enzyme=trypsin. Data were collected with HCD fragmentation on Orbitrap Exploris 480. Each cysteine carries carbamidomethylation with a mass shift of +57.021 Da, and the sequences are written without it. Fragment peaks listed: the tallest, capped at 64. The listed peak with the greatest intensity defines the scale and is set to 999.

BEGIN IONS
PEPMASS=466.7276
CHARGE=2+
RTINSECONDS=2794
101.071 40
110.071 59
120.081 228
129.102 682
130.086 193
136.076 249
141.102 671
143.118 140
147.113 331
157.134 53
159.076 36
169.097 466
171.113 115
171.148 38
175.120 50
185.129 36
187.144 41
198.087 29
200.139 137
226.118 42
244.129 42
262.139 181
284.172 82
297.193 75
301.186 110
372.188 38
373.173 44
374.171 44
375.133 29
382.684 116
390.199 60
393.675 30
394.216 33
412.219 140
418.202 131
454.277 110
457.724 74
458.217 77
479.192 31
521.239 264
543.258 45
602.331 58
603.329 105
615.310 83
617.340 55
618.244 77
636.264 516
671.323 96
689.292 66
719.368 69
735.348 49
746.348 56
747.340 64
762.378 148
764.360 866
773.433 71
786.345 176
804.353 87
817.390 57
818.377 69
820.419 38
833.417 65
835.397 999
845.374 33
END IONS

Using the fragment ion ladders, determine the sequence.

Precursor m/z 466.7276 at 2+ works out to 931.441 Da neutral mass.

Reading the y ions from the C-terminus, with water plus a proton (19.018) as the start:
y1 147.113: +128.095 = K
y2 262.139: +115.026 = D
y3 390.199: +128.060 = Q
y4 521.239: +131.040 = M
y5 636.264: +115.025 = D
y6 764.360: +128.096 = K
y7 835.397: +71.037 = A
Between the last y ion and the whole peptide (MH+): 97.05 = P

The b ions, taken from the N-terminus, build up from a proton (1.007):
b2 169.097: +168.090 = tentatively A + P, order unknown
b3 297.193: +128.096 = K
b4 412.219: +115.026 = D
b5 543.258: +131.039 = M
b6 671.323: +128.065 = Q
b7 786.345: +115.022 = D
Last b ion to whole peptide (MH+, less water): 128.09 = K

The peptide that matches is PAKDMQDK, with a calculated mass of 931.443 Da.

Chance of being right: 99%
Peaks accounted for: imm. Q 101.071; y1-H2O+ 129.102; y1-NH3+ 130.086; a2+ 141.102; y1+ 147.113; b2+ 169.097; internal-AK 200.139; y2-H2O+ 244.129; y2+ 262.139; b3+ 297.193; y3-H2O+ 372.188; y3-NH3+ 373.173; y6-NH3++ 374.171; internal-DMQ 375.133; y6++ 382.684; y3+ 390.199; b7++ 393.675; b4+ 412.219; y7++ 418.202; parent-H2O++ 457.724; parent-NH3++ 458.217; y4+ 521.239; b5+ 543.258; y5+ 636.264; b6+ 671.323; y6-H2O+ 746.348; y6-NH3+ 747.340; y6+ 764.360; b7+ 786.345; y7-H2O+ 817.390; y7-NH3+ 818.377; y7+ 835.397